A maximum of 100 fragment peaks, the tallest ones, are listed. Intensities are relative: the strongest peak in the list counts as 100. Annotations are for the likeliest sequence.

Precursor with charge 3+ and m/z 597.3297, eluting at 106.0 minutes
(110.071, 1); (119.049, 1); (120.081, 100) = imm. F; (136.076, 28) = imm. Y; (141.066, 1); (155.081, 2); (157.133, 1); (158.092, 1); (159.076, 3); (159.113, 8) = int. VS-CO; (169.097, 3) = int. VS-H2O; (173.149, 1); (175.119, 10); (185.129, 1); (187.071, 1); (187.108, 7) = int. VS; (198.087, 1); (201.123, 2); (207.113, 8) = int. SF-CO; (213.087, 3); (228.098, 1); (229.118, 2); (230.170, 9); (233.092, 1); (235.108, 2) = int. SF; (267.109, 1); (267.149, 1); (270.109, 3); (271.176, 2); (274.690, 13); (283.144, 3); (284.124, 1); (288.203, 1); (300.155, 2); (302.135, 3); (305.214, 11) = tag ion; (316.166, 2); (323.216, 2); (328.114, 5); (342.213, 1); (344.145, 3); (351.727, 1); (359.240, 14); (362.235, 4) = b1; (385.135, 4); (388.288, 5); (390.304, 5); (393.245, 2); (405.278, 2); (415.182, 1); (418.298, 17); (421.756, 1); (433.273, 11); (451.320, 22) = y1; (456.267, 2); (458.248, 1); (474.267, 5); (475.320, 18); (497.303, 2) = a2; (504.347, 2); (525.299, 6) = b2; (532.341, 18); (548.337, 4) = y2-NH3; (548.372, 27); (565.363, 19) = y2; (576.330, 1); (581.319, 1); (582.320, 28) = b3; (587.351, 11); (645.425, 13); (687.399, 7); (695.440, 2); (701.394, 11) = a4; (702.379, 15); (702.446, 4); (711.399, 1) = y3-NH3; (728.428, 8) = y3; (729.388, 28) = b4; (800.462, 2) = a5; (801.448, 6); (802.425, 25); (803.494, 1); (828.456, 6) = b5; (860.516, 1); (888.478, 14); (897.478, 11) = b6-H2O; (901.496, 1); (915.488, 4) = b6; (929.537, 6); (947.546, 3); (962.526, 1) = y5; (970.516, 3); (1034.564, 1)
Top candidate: (tmtpro)-GYGFVSFYNK(tmtpro)
P(correct): 99%
Formula: C74[13C]14H126N14[15N]4O21 | Calculated mass: 1788.9696 Da | Mass error: -1.3 ppm | Cleavages seen: 9 of 9 | From protein: Nucleolysin TIAR (TIAL1, Q01085) | Taxon: Homo sapiens
Looks chimeric with: (tmtpro)-QVIGTGSFFPK(tmtpro) (3+), giving b2 532.341, y2 548.372, b3 645.425, y3 695.440, b4 702.446, b5 803.494, b6 860.516, y5 929.537, b7 947.546

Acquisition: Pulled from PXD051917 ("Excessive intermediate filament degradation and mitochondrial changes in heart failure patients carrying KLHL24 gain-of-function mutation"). Organism: Homo sapiens. The study asks how a gain-of-function mutation in the ubiquitin ligase adaptor KLHL24 causes heart failure. It compares patient-derived induced pluripotent stem cell cardiomyocytes carrying the mutation with gene-repaired isogenic controls by TMT proteomics, and patient left ventricle tissue with control tissue by label-free proteomics. The proteins were cleaved with trypsin. Acquisition: HCD on Orbitrap Exploris 480.